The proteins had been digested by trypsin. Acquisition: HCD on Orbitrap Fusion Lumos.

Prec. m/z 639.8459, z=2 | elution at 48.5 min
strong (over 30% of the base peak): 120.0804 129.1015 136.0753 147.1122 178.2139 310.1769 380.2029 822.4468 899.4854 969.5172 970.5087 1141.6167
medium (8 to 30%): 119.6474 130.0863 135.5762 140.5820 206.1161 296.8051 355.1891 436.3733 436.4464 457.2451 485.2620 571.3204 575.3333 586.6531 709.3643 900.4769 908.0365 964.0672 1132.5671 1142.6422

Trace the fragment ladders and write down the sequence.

Precursor m/z = 639.8459, charge = 2+, neutral mass = 1277.677 Da.

y-ion series, C-terminus onward, starting at 19.018 (water plus a proton):
y1 147.1122: +128.0944 = K
y2 310.1769: +163.0647 = Y
y3 457.2451: +147.0682 = F
y 899.4854: +442.2403 = a stretch of undetermined residues
y 1141.6167: +242.1313 = possibly E + L/I, or K + N
From: last y ion; to: whole peptide (MH+); difference: 137.07 = H

b series | from N-terminus | start H+ (1.007):
b 380.2029: +379.1956 = a stretch of undetermined residues
b 709.3643: +329.1614 = a stretch of undetermined residues
b 822.4468: +113.0825 = L/I
b 969.5172: +147.0704 = F
b 1132.5671: +163.0499 = Y
Last b -> MH+ - H2O (whole peptide): 128.11 = K

From these steps alone: H{242.1313}{329.1614}LFYK. Read L as L or I.

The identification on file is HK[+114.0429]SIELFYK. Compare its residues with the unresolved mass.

Gap 242.1313 -> K[+114.0429] (242.138)
Gap 329.1614 -> SIE (329.159)
Whole peptide: calculated 1277.677 Da, measured 1277.677.

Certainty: almost certain
Peak assignments: imm. F = 120.08; y1-H2O = 129.10; y1-NH3 = 130.09; imm. Y = 136.08; y1 = 147.11; y2 = 310.18; b5²⁺ = 355.19; b2 = 380.20; y3 = 457.25; b7²⁺ = 485.26; y8²⁺ = 571.32; b5 = 709.36; b6 = 822.45; y7 = 899.49; b7 = 969.52; b8 = 1132.57; y8 = 1141.62